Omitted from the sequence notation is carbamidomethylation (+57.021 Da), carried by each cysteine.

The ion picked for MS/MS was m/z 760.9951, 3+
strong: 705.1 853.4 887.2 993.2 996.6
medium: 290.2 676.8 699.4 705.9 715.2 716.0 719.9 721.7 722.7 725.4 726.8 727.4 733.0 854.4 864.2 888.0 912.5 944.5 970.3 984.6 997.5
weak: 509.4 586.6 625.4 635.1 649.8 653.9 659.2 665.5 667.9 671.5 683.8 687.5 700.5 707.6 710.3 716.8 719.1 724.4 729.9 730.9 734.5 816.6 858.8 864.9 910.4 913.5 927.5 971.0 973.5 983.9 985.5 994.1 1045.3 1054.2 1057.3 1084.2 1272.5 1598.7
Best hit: APKPDGPGGGPGGS(fo)HMGGNYGDDR
Est. probability: 80%
Marked peaks: 290.2 [y2+]; 509.4 [b5+]; 625.4 [y5+]; 705.1 [y22+++]; 715.2 [b16++]; 724.4 [y14++]; 734.5 [b17-H2O++]; 816.6 [b10-H2O+]; 853.4 [y8+]; 854.4 [y8+ isotope]; 887.2 [y19++]; 910.4 [b20++]; 944.5 [y20++]; 983.9 [y21-H2O++]; 984.6 [y9+ or y21-NH3++]; 993.2 [y21++]; 996.6 [b22++]; 1054.2 [b23++]; 1057.3 [y22++]

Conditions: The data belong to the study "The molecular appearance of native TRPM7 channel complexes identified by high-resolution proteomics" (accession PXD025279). Enzyme: trypsin. Acquired on LTQ Orbitrap Elite. Expect fragment mass errors of up to 0.5 m/z.